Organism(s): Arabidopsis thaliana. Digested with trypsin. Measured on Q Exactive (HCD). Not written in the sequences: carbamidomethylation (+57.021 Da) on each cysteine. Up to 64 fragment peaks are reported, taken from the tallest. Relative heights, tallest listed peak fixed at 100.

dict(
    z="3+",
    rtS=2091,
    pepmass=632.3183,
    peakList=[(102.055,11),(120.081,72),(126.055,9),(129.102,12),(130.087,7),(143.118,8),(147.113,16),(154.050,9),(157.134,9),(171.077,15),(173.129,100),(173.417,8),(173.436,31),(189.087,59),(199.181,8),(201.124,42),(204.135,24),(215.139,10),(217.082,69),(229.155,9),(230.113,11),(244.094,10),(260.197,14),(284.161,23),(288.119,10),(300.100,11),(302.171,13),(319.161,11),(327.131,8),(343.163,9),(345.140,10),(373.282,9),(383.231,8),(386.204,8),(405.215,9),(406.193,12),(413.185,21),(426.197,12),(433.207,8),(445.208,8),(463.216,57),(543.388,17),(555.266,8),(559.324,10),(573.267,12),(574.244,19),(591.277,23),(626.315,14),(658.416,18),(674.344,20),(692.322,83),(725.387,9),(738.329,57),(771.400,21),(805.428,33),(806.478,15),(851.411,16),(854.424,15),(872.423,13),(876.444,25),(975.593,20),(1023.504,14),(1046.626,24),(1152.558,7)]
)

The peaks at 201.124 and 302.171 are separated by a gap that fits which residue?
Peak-to-peak difference 101.047; matches threonine (T), residue mass 101.048.

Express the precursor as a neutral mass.
It is 1893.933 Da, since (m/z − 1.00728) × 3 gives that value.

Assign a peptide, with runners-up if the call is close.
- SLTVGDAVEFAITQGSDGK | 99%

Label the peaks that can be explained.
147.113 -> y1, 204.135 -> y2, 319.161 -> y3, 406.193 -> y4, 463.216 -> y5, 591.277 -> y6, 692.322 -> y7, 876.444 -> y9, 1023.504 -> y10, 1152.558 -> y11, 626.315 -> y12++, 201.124 -> b2, 302.171 -> b3, 129.102 -> y1-H2O, 130.087 -> y1-NH3, 445.208 -> y5-H2O, 573.267 -> y6-H2O, 574.244 -> y6-NH3, 284.161 -> b3-H2O, 383.231 -> b4-H2O, 725.387 -> b8-H2O, 854.424 -> b9-H2O, 173.129 -> a2, 215.139 -> int LT, 230.113 -> int TQ, 244.094 -> int GDA, 343.163 -> int VGDA, 102.055 -> immonium E, 120.081 -> immonium F

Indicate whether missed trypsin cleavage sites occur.
Count: 0.

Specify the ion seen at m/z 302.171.
Identity of m/z 302.171: b3 - the first 3 residues (SLT), charge 1+.